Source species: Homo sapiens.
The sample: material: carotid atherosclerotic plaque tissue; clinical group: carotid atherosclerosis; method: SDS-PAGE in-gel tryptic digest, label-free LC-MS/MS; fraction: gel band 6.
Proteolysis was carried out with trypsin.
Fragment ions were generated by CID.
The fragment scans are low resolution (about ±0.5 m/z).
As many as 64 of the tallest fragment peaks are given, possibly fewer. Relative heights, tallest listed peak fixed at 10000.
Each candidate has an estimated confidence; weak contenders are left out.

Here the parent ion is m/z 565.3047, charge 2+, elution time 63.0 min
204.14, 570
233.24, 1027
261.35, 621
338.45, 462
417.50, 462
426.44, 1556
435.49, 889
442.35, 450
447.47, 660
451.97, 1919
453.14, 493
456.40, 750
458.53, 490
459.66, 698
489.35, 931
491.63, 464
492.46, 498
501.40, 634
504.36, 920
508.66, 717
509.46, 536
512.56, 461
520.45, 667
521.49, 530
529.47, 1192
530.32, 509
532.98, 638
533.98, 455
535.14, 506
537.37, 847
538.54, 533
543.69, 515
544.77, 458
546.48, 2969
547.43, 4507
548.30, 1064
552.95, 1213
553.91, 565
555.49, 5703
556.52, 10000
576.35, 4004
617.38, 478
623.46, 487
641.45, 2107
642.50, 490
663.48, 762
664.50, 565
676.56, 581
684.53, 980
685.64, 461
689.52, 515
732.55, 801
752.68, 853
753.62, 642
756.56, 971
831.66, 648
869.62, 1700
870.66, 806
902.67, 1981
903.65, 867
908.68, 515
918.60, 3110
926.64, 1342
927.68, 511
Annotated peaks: 204.14: y2 +GK; 447.47: y4 +KD; 504.36: y5 +G; 641.45: y6 +H; 756.56: y7 +D; 869.62: y8 +L; 435.49: y8^2+; 261.35: b2 +FI; 489.35: b4 +LD; 926.64: b8; 623.46: y6-H2O; 426.44: y8-H2O^2+; 908.68: b8-H2O; 233.24: a2; 556.52: prec-H2O^2+; 642.50: y6 isotope; 870.66: y8 isotope; 927.68: b8 isotope
What it could be:
- FILDHGKDGK, probability 99%
Formula: C51H80N14O15
Backbone bonds with an ion: 6 of 9
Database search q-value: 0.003
Precursor neutral mass: 1128.595 Da
Cleavage: one end was not made by the enzyme